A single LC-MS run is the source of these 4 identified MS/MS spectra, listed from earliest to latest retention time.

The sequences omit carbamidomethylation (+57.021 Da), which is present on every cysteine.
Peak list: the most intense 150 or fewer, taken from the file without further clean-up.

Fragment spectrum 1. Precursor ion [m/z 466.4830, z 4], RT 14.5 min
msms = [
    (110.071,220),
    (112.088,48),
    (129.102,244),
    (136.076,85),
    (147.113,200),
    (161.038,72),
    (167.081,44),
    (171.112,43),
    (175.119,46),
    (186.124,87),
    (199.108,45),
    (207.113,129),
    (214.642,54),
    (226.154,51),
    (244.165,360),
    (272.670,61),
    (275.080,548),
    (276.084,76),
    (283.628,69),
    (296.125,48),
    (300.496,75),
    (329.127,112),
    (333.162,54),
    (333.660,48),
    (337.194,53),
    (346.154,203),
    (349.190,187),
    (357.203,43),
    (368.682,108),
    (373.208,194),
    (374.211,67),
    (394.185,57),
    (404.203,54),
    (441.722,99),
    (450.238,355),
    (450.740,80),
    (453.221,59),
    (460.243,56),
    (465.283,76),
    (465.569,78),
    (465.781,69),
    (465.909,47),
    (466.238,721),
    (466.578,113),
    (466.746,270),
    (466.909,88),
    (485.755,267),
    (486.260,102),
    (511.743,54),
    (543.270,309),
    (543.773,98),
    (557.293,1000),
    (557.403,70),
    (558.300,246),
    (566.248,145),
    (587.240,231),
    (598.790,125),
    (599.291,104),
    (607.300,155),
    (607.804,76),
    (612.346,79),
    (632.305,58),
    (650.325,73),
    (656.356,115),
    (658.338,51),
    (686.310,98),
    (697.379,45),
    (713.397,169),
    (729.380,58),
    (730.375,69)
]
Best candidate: YRQTTQDAPEEVRNR (almost certain, 99%)
Share of listed intensity explained: 23%; Order not fixed by the main ion series: Y1-T5, P9-E10, V12-N14
Matched peaks: 112.088 -> imm R-17, 136.076 -> imm Y, 175.119 -> y1, 272.670 -> y4^2+, 300.496 -> y7^3+, 337.194 -> y5^2+, 441.722 -> y7-17^2+, 450.238 -> y7^2+, 450.740 -> y7^2+ 13C, 485.755 -> y8^2+, 486.260 -> y8^2+ 13C, 543.270 -> y9^2+, 543.773 -> y9^2+ 13C, 598.790 -> y10-17^2+, 599.291 -> y10-17^2+ 13C, 607.300 -> y10^2+, 607.804 -> y10^2+ 13C, 650.325 -> b5

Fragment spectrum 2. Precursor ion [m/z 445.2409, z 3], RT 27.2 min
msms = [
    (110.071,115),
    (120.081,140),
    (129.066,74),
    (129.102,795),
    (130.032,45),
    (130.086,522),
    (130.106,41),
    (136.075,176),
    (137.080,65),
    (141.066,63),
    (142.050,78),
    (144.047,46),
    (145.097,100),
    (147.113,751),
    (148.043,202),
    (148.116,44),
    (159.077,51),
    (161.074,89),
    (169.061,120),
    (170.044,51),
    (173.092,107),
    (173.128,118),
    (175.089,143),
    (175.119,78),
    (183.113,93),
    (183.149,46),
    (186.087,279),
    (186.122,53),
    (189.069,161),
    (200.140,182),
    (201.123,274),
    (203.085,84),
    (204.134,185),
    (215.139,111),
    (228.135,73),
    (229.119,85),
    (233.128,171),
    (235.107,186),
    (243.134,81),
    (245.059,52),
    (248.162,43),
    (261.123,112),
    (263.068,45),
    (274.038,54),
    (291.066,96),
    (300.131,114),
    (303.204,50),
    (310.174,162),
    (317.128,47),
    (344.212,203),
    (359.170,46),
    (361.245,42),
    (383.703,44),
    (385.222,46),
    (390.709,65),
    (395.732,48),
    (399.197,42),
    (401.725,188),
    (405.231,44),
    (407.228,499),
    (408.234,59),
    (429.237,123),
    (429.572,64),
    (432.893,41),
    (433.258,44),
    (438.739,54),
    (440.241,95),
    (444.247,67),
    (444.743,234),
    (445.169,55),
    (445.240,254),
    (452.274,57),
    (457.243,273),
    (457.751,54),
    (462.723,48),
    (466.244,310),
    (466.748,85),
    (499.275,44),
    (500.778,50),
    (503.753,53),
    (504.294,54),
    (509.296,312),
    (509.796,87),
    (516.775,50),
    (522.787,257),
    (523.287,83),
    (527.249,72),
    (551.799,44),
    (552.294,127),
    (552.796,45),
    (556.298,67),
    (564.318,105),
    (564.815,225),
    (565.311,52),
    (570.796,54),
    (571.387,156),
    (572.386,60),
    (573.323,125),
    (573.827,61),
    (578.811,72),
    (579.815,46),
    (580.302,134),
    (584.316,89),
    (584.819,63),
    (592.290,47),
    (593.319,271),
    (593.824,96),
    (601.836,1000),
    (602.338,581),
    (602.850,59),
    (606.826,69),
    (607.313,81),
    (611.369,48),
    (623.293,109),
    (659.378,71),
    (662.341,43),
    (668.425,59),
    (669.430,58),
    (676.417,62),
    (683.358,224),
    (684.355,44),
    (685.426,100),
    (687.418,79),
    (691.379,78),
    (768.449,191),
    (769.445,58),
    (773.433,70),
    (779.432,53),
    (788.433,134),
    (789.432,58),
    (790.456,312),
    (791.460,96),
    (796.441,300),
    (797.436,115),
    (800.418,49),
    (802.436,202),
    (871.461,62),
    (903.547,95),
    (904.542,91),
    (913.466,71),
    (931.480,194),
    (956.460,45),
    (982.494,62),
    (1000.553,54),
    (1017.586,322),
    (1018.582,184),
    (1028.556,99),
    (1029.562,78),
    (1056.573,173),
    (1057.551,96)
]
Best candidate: MGQNLNRIPYK (almost certain, 99%)
Share of listed intensity explained: 41%; Order not fixed by the main ion series: R7-I8
Matched peaks: 129.102 -> y1-18, 130.086 -> y1-17, 130.106 -> y1-18 13C, 136.075 -> imm Y, 147.113 -> y1, 148.116 -> y1 13C, 161.074 -> a2, 189.069 -> b2, 300.131 -> internal-GQN, 310.174 -> y2, 317.128 -> b3, 395.732 -> y6^2+, 407.228 -> y3, 408.234 -> y3 13C, 445.240 -> precursor^3+, 452.274 -> y7^2+, 500.778 -> y8-17^2+, 509.296 -> y8^2+, 509.796 -> y8^2+ 13C, 564.815 -> y9-17^2+, 573.323 -> y9^2+, 573.827 -> y9^2+ 13C, 593.319 -> y10-17^2+, 593.824 -> y10-17^2+ 13C, 601.836 -> y10^2+, 602.338 -> y10^2+ 13C, 676.417 -> y5, 773.433 -> y6-17, 790.456 -> y6, 791.460 -> y6 13C, 903.547 -> y7, 1000.553 -> y8-17, 1017.586 -> y8, 1018.582 -> y8 13C

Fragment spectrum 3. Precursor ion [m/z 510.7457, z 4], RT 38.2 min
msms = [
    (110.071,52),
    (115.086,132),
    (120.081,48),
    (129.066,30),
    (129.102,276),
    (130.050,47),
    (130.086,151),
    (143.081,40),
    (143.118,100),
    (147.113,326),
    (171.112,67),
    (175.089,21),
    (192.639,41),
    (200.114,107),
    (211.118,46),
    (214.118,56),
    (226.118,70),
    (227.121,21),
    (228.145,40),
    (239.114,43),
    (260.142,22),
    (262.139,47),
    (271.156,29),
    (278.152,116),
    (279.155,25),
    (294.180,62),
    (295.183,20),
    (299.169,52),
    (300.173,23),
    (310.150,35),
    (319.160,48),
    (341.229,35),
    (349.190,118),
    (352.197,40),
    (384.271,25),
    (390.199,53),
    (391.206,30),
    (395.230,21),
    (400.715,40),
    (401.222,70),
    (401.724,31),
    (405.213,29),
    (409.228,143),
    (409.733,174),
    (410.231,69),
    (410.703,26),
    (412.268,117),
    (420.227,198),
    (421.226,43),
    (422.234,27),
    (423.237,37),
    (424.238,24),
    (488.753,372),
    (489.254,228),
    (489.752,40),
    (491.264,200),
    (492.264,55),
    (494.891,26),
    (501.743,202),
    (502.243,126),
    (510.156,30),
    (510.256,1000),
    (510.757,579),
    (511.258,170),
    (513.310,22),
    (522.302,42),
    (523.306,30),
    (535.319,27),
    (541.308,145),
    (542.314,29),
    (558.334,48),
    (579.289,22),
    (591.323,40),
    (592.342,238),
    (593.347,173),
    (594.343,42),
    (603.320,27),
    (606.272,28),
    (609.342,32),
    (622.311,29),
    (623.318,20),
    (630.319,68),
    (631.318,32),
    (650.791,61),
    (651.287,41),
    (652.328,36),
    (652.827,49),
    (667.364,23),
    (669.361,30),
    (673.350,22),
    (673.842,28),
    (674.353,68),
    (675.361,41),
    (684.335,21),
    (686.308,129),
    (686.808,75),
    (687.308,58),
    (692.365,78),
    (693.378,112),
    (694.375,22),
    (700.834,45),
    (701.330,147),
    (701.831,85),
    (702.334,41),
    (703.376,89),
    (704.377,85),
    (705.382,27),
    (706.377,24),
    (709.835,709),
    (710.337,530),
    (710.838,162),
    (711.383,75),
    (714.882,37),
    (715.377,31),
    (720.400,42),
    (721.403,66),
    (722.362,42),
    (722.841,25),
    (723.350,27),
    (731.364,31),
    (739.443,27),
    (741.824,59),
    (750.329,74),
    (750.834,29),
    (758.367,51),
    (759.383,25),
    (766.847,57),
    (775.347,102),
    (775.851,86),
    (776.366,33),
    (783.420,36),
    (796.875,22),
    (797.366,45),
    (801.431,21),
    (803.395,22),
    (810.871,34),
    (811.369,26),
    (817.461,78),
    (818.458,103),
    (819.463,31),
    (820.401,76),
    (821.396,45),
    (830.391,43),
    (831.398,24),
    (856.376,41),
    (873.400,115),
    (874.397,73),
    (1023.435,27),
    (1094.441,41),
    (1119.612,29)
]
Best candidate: ARLAEQAERYDDMAAAMK (almost certain, 99%)
Share of listed intensity explained: 41%; Source protein: 14-3-3 protein gamma (YWHAG, P61981); Residues: 11-28; Order not fixed by the main ion series: A1-R2, E8-D11
Matched peaks: 115.086 -> internal-AA-28, 129.102 -> y1-18, 130.086 -> y1-17, 143.081 -> internal-AA, 147.113 -> y1, 211.118 -> b2-17, 214.118 -> internal-AAA, 228.145 -> b2, 260.142 -> y2-18, 271.156 -> b5^2+, 278.152 -> y2, 279.155 -> y2 13C, 341.229 -> b3, 349.190 -> y3, 384.271 -> a4, 412.268 -> b4, 420.227 -> y4, 421.226 -> y4 13C, 491.264 -> y5, 492.264 -> y5 13C, 513.310 -> a5, 541.308 -> b5, 542.314 -> b5 13C, 622.311 -> y6, 623.318 -> y6 13C, 650.791 -> y11^2+, 651.287 -> y11^2+ 13C, 652.328 -> b11^2+, 652.827 -> b11^2+ 13C, 669.361 -> b6, 686.308 -> y12^2+, 686.808 -> y12^2+ 13C, 687.308 -> y12^2+ 13C2, 700.834 -> b12-18^2+, 701.330 -> b12-17^2+, 701.831 -> b12-17^2+ 13C, 702.334 -> b12-17^2+ 13C2, 709.835 -> b12^2+, 710.337 -> b12^2+ 13C, 710.838 -> b12^2+ 13C2, 741.824 -> y13-17^2+, 750.329 -> y13^2+, 750.834 -> y13^2+ 13C, 766.847 -> b13-17^2+, 775.347 -> b13^2+, 775.851 -> b13^2+ 13C, 810.871 -> b14^2+, 811.369 -> b14^2+ 13C, 873.400 -> b16-17^2+
Likely interfering peptide: VATHLSTPQGLQFK (3+, m/z 509.62): 171.112 -> b2, 294.180 -> y2, 522.302 -> b5, 535.319 -> y4, 592.342 -> y5, 720.400 -> y6

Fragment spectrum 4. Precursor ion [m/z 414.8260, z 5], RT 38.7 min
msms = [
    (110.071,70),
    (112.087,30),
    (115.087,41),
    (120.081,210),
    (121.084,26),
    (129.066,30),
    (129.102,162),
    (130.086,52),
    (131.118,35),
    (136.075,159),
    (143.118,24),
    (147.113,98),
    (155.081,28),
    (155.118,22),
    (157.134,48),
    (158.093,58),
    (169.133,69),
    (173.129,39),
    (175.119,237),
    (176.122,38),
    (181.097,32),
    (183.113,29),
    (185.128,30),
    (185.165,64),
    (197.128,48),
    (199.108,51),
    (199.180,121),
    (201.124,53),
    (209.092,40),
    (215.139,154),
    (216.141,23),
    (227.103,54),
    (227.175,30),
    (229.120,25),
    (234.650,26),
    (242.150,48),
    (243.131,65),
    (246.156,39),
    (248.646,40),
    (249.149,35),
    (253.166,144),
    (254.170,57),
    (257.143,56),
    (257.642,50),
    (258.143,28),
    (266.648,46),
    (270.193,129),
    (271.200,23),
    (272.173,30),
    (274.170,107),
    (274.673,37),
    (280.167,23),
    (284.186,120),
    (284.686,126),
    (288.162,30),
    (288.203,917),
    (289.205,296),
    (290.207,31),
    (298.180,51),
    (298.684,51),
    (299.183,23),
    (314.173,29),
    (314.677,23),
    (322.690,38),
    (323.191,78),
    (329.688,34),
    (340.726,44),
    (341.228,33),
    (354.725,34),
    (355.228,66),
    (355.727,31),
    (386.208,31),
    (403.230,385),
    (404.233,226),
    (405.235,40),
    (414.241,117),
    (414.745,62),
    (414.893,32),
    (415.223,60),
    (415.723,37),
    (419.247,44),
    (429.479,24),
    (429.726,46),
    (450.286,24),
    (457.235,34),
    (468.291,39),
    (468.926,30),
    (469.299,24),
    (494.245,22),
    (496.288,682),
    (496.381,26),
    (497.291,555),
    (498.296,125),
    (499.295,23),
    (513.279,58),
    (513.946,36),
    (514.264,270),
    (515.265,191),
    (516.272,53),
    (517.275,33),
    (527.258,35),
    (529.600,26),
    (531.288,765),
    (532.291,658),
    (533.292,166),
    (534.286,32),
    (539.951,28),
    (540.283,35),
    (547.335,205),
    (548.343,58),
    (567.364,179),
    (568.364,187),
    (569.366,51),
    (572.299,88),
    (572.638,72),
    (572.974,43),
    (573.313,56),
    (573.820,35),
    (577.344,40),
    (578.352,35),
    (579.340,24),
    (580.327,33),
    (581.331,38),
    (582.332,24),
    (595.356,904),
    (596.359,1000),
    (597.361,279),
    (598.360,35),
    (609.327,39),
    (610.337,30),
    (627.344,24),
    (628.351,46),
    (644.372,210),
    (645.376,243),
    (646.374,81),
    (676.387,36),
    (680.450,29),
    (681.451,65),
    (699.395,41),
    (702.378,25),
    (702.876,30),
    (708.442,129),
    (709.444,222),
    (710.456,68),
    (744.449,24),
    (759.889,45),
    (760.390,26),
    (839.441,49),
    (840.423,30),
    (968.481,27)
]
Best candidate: LLEPVDHGKIEYEPFRK (highly likely, 90%)
Share of listed intensity explained: 13%; Order not fixed by the main ion series: H7-I10, F15-R16
Matched peaks: 110.071 -> imm H, 112.087 -> imm R-17, 120.081 -> imm F, 121.084 -> imm F 13C, 129.102 -> y1-18, 130.086 -> y1-17, 136.075 -> imm Y, 147.113 -> y1, 199.180 -> a2, 227.175 -> b2, 274.170 -> y4^2+, 274.673 -> y4^2+ 13C, 329.688 -> y5-18^2+, 450.286 -> y3, 539.951 -> y13^3+, 540.283 -> y13^3+ 13C, 547.335 -> y4, 548.343 -> y4 13C, 572.299 -> y14^3+, 572.638 -> y14^3+ 13C, 572.974 -> y14^3+ 13C2, 573.313 -> y14^3+ 13C3, 676.387 -> y5, 702.378 -> y11^2+, 702.876 -> y11^2+ 13C, 759.889 -> y12^2+, 760.390 -> y12^2+ 13C, 839.441 -> y6, 968.481 -> y7
Likely interfering peptide: LRPEVLQDLR (3+, m/z 413.58): 175.119 -> y1, 270.193 -> b2, 288.203 -> y2, 403.230 -> y3, 496.288 -> b4, 531.288 -> y4, 595.356 -> b5, 644.372 -> y5, 708.442 -> b6

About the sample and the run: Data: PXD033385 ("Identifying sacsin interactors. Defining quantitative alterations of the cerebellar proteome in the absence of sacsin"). Species in the dataset: Homo sapiens and Mus musculus. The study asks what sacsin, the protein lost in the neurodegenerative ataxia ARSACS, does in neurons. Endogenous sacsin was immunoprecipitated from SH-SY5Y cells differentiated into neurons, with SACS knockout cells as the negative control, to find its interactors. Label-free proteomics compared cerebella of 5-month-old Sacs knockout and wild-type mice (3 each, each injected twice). Recorded for this sample: strain: C57BL/6; material: cerebellum; genotype: wild type; extract: whole tissue lysate (8 M urea); method: Orbitrap Exploris 480. Digestion of the proteins employed trypsin. Precursors were fragmented using HCD.